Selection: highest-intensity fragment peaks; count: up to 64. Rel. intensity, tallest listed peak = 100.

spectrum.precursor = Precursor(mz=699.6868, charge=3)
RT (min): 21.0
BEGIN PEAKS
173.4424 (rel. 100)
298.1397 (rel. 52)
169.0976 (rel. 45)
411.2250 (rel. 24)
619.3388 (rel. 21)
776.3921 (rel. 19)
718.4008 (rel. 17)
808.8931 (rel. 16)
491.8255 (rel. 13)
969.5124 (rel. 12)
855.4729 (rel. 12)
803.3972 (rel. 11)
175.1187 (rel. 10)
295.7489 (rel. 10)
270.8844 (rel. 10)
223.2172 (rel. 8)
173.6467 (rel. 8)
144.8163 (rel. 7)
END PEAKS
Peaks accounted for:
175.12 → y(1) +R
619.34 → y(5)
718.40 → y(6) +V
855.47 → y(7) +H
969.51 → y(8) +N
169.10 → b(2) +(+26.02)-AA
298.14 → b(3) +E
411.23 → b(4) +L
Peptide: (+26.02)-AAELAKENM(+15.99)QNHVETLTR, 40%

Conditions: Origin (species): Clostridioides difficile 630. Conditions of this sample: strain: 630; material: cell lysate; extract: RNA-bait pull-down eluate (streptavidin beads). Digest: trypsin. Fragmentation was carried out by HCD, with Orbitrap Fusion as the instrument.